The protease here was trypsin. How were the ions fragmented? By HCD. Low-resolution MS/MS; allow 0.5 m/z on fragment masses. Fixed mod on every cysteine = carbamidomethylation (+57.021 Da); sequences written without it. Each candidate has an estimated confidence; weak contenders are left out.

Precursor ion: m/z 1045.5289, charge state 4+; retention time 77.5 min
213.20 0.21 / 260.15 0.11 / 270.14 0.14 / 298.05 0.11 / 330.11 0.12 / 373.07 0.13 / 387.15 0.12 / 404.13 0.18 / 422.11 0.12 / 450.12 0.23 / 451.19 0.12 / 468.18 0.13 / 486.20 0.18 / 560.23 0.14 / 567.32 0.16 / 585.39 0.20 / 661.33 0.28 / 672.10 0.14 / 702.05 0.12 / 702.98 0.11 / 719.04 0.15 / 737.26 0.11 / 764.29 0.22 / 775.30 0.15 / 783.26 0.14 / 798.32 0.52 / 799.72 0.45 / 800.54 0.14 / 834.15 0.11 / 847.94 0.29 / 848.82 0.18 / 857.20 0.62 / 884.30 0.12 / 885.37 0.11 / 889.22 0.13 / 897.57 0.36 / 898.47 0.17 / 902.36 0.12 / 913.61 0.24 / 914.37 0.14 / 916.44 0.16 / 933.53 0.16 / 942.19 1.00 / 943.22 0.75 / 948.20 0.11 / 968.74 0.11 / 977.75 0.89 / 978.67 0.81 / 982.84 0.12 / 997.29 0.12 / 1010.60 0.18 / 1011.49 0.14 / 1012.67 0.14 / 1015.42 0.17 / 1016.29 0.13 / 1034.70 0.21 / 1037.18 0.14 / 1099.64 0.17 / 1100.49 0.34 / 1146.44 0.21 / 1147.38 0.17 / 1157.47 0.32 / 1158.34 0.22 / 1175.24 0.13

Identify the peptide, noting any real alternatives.
VLGTDVSETLMVGDNYATDIMAGINAGMDTLLVHTGVTKR
Estimated confidence: 0.99

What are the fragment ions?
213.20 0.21 b2 / 260.15 0.11 unassigned / 270.14 0.14 b3 / 298.05 0.11 unassigned / 330.11 0.12 unassigned / 373.07 0.13 unassigned / 387.15 0.12 y3-NH3 / 404.13 0.18 y3 / 422.11 0.12 unassigned / 450.12 0.23 unassigned / 451.19 0.12 unassigned / 468.18 0.13 b5-H2O / 486.20 0.18 b5 / 560.23 0.14 y5 / 567.32 0.16 b6-H2O / 585.39 0.20 b6 / 661.33 0.28 y6 / 672.10 0.14 unassigned / 702.05 0.12 unassigned / 702.98 0.11 unassigned / 719.04 0.15 unassigned / 737.26 0.11 unassigned / 764.29 0.22 unassigned / 775.30 0.15 unassigned / 783.26 0.14 b8-H2O / 798.32 0.52 y7 / 799.72 0.45 unassigned / 800.54 0.14 unassigned / 834.15 0.11 unassigned / 847.94 0.29 unassigned / 848.82 0.18 unassigned / 857.20 0.62 y16 2+ / 884.30 0.12 b9-H2O / 885.37 0.11 unassigned / 889.22 0.13 unassigned / 897.57 0.36 y8 / 898.47 0.17 y8 M+1 / 902.36 0.12 b9 / 913.61 0.24 y17 2+ / 914.37 0.14 unassigned / 916.44 0.16 unassigned / 933.53 0.16 unassigned / 942.19 1.00 y18 2+ / 943.22 0.75 unassigned / 948.20 0.11 unassigned / 968.74 0.11 unassigned / 977.75 0.89 y19 2+ / 978.67 0.81 unassigned / 982.84 0.12 unassigned / 997.29 0.12 unassigned / 1010.60 0.18 y9 / 1011.49 0.14 y9 M+1 / 1012.67 0.14 unassigned / 1015.42 0.17 b10 / 1016.29 0.13 b10 M+1 / 1034.70 0.21 unassigned / 1037.18 0.14 unassigned / 1099.64 0.17 y21 2+ / 1100.49 0.34 unassigned / 1146.44 0.21 b11 / 1147.38 0.17 b11 M+1 / 1157.47 0.32 y22 2+ / 1158.34 0.22 unassigned / 1175.24 0.13 unassigned

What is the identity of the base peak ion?
m/z 942.19 is due to y18 2+, that is, the last 18 residues (GINAGMDTLLVHTGVTKR), charge 2+.

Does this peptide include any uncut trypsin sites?
Cleavage was missed after K39, for a total of 1.

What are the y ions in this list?
y3, y5, y6, y7, y8, y9, y16, y17, y18, y19, y21 and y22.

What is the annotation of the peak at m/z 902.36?
m/z 902.36 is due to b9, that is, the first 9 residues (VLGTDVSET), charge 1+.